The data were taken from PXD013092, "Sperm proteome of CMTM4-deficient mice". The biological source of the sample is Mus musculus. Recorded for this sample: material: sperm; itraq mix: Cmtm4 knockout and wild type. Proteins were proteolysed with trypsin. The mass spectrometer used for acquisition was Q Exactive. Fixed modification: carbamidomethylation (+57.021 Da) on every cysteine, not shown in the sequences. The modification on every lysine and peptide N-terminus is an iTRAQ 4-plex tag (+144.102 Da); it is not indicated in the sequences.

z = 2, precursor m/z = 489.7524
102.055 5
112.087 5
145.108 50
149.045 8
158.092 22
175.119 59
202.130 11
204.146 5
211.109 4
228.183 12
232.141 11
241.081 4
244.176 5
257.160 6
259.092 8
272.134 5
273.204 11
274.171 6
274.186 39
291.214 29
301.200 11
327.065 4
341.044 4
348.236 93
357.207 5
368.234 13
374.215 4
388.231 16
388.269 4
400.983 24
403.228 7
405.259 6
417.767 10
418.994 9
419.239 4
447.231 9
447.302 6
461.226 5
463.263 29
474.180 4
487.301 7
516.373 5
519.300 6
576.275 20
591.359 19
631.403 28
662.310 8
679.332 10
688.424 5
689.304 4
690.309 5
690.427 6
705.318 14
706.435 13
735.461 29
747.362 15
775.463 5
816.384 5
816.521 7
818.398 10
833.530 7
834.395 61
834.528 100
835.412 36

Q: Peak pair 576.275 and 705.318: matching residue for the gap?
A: Spacing 129.043 -> glutamate (E), residue mass 129.043.

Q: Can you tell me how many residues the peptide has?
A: The peptide is 7 residues long.

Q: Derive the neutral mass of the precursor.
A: Taking the proton mass 1.00728 off the m/z and then multiplying by 2 gives 977.490 Da.

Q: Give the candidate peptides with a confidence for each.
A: SSQEEVR
Certainty: 95%
Other contenders: n/a

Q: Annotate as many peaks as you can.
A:
- 175.12: y(1)
- 274.19: y(2)
- 403.23: y(3)
- 747.36: y(6)
- 232.14: b(1)
- 447.23: b(3)
- 576.28: b(4)
- 705.32: b(5)
- 158.09: y(1)-NH3
- 257.16: y(2)-NH3
- 204.15: a(1)
- 419.24: a(3)
- 474.18: int(SQEE)
- 102.06: imm(E)
- 112.09: imm(R-NH3)
- 145.11: whole tag

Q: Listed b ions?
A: b1, b3, b4 and b5.

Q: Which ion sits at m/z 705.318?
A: m/z 705.318 is b(5): the first 5 residues (SSQEE), charge 1+.

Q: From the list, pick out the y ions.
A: y1, y2, y3 and y6.